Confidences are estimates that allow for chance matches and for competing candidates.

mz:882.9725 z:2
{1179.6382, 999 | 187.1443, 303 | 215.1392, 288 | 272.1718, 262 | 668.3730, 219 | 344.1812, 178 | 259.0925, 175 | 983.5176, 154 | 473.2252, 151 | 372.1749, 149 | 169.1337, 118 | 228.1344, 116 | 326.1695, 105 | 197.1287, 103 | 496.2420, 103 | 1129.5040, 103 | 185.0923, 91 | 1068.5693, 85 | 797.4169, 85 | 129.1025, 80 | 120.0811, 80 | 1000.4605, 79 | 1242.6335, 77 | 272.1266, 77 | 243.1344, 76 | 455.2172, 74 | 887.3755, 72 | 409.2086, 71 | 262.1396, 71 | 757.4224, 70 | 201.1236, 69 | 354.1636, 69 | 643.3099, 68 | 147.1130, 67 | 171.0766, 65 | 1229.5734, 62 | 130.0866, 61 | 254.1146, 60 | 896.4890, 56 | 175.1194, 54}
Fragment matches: 1179.6382 y_11; 187.1443 a_2; 215.1392 b_2; 272.1718 y_2; 668.3730 y_6; 344.1812 b_3; 259.0925 EE internal; 983.5176 y_9; 473.2252 b_4; 372.1749 LEE internal; 326.1695 b_3-H2O; 197.1287 b_2-H2O; 797.4169 y_7; 243.1344 LE internal; 455.2172 b_4-H2O; 354.1636 LEE-H2O internal; 896.4890 y_8; 175.1194 y_1
Assignment: TLEELPVSVEPVAEPR [0.99]
Mods: none
Chemical formula: C78H129N19O27
Calculated monoisotopic mass: 1763.9305 Da
Error: -0.0 ppm
Bonds covered: 10 of 15
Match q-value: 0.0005
Precursor neutral mass: 1763.930 Da
Order not fixed by the main ion series: T1-L2, P6-V7, P11-E14

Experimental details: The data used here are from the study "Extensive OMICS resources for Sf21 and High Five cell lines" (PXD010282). The study covers Spodoptera frugiperda and Trichoplusia ni. Proteins were cut into peptides with trypsin. Processing: isotope clusters collapsed and converted to charge 1; other peaks left as measured.